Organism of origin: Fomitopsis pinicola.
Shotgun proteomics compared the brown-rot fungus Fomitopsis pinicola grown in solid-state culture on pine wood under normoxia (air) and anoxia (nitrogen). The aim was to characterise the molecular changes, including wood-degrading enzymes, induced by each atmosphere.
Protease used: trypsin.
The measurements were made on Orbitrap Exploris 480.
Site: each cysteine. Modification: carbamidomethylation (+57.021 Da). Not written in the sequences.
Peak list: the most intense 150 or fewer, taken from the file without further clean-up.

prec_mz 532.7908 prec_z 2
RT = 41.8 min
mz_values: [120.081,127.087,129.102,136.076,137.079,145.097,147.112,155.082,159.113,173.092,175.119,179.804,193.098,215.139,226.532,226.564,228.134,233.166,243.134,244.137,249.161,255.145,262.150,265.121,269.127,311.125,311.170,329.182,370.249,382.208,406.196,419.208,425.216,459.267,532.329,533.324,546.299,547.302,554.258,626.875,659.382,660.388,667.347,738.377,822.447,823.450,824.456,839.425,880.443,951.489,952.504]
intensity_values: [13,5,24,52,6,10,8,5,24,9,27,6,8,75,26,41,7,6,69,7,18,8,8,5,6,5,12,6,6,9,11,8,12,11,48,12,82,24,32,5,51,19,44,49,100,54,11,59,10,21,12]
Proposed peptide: LEYLSANVR (secure, 99%)
PTMs: none; Molecular formula: C47H77N13O15; Precursor error: +0.8 ppm; Backbone bonds with an ion: 6 of 8; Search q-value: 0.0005; From protein: NAD-binding protein (FOMPIDRAFT_134270, S8G6S7); Residues: 150-158; Measured neutral mass: 1063.567 Da
Fragment assignments: imm Y = 136.076, imm Y M+1 = 137.079, y1 = 175.119, a2 = 215.139, b2 = 243.134, b2 M+1 = 244.137, b3 = 406.196, y4 = 459.267, y5 = 546.299, y5 M+1 = 547.302, y6 = 659.382, y6 M+1 = 660.388, y7 = 822.447, y7 M+1 = 823.450, y7 M+2 = 824.456, y8 = 951.489
Probable co-eluting peptide: GGITALEYSR, charge 2, m/z 533.78; its peaks: b3 = 228.134, y2 = 262.150, b4 = 329.182, y3 = 425.216, y4 = 554.258, y6 = 738.377, y7 = 839.425, y8 = 952.504